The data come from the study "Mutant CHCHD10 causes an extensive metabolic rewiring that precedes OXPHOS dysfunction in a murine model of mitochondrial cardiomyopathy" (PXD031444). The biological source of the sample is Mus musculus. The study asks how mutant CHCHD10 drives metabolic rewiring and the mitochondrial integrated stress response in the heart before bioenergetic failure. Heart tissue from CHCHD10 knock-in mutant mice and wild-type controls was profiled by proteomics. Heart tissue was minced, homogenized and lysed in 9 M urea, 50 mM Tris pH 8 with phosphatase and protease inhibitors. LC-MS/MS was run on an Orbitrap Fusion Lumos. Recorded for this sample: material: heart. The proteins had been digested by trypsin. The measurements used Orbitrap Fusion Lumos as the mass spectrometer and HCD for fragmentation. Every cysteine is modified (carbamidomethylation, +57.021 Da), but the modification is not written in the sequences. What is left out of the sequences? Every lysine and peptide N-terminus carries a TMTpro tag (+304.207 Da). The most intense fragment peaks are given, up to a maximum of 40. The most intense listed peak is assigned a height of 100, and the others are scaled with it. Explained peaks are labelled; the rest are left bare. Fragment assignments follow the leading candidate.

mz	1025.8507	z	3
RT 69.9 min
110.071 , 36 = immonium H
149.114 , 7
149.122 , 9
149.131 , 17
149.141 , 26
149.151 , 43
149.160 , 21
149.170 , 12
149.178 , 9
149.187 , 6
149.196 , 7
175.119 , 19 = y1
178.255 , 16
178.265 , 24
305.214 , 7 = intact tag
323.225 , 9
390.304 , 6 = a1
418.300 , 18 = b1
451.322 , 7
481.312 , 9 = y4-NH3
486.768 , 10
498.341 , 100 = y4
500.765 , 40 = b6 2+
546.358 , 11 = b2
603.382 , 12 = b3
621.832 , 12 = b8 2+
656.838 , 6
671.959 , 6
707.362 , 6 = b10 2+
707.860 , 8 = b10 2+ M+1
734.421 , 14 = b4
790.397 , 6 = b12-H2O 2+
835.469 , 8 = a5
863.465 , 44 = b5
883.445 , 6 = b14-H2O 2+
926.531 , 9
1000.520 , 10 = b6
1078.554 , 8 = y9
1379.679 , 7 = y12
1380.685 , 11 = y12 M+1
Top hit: IQGMEHLENGPSVSVDYNTSDPLIR
Confidence in the match: near certain
Precursor mass error: -0.0 ppm
Backbone bonds with an ion: 12 of 24
Neutral mass: 3074.530 Da